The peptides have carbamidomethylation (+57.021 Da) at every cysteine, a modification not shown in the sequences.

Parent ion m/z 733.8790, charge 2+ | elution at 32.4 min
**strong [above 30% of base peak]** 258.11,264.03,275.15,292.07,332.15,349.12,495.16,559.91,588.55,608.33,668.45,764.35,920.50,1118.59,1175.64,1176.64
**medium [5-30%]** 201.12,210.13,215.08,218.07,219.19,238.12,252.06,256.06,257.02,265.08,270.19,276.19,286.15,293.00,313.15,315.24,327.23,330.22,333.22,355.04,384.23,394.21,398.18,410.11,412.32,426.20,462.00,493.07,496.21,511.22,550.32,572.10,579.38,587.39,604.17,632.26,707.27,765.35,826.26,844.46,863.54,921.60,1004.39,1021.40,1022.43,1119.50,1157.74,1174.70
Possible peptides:
#1 MCGPTGVGVLYGKK: very strong
Theoretical neutral mass: 1465.7421 Da | Error: +0.9 ppm | Bonds covered: 12 of 13 | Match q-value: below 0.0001 | Protein: Cysteine desulfurase SufS (sufS, O32164) | Species: Bacillus subtilis
Peak labels: a2 = 264.03 | y2 = 275.15 | b2 = 292.07 | y3-NH3 = 315.24 | y3 = 332.15 | b3 = 349.12 | y4 = 495.16 | y4+i = 496.21 | y10^2 = 511.22 | y11^2 = 559.91 | y12^2 = 588.55 | b6 = 604.17 | y5 = 608.33 | y13^2 = 668.45 | y6 = 707.27 | y7 = 764.35 | y7+i = 765.35 | y8 = 863.54 | y9 = 920.50 | y9+i = 921.60 | y10 = 1021.40 | y10+i = 1022.43 | y11 = 1118.59 | y11+i = 1119.50 | y12 = 1175.64 | y12+i = 1176.64

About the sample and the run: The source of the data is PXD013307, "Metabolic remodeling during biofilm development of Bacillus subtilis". Organism: Bacillus subtilis subsp. subtilis NCIB 3610 = ATCC 6051 = DSM 10. Recorded for this sample: strain: NCIB 3610; material: pellicle biofilm cells; time: 32 h. Proteins were cut into peptides with trypsin. Method used for fragmentation: HCD. MS2 resolution: low (0.5 m/z tolerance).